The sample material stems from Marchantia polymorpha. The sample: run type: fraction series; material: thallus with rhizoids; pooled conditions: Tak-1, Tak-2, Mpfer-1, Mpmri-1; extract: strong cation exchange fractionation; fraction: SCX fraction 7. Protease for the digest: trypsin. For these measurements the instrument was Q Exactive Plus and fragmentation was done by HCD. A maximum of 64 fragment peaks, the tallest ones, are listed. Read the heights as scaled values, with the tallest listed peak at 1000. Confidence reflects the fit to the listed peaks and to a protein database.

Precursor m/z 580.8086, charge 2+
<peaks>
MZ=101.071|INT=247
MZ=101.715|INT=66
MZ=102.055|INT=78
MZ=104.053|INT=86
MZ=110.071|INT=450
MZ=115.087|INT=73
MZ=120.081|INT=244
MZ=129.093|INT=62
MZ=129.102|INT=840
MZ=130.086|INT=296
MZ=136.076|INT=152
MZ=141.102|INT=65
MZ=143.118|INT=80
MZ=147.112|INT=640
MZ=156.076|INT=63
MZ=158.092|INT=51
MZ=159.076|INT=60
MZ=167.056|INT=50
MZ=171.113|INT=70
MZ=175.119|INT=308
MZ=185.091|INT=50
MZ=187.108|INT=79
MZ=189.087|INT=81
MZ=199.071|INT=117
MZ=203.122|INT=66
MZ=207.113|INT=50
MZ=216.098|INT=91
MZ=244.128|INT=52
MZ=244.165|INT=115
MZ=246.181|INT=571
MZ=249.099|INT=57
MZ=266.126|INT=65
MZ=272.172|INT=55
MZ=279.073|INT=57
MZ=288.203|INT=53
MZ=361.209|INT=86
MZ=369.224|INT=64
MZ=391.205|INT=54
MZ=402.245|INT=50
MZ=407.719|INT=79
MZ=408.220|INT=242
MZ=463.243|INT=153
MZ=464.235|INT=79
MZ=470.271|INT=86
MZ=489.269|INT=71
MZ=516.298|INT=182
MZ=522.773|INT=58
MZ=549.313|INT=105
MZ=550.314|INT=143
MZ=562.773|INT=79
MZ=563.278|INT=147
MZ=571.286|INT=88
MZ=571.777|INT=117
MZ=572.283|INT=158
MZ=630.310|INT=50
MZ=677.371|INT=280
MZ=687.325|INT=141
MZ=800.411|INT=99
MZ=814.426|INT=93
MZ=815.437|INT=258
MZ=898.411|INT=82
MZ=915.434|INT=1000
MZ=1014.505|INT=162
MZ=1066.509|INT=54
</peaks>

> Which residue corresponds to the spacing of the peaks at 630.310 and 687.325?
They sit 57.015 apart, and that matches glycine (G) (residue mass 57.021).

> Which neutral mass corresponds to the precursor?
Neutral mass = 2 × (m/z − 1.00728) = 1159.603 Da.

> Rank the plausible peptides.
{"RAIEC(+57.02)GIDVK": "confident"}

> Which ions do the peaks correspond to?
102.055: imm. E | 129.102: y1-H2O | 130.086: y1-NH3 | 147.112: y1 | 246.181: y2 | 361.209: y3 | 470.271: b4 | 630.310: b5 | 687.325: b6 | 800.411: b7 | 898.411: b8-NH3 | 915.434: b8 | 1014.505: b9

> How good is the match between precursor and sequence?
Using the theoretical m/z of 580.8082, one obtains an error of +0.6 ppm.

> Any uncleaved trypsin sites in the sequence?
Cleavage did not occur after R1; the total is 1.

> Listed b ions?
b4, b5, b6, b7, b8 and b9.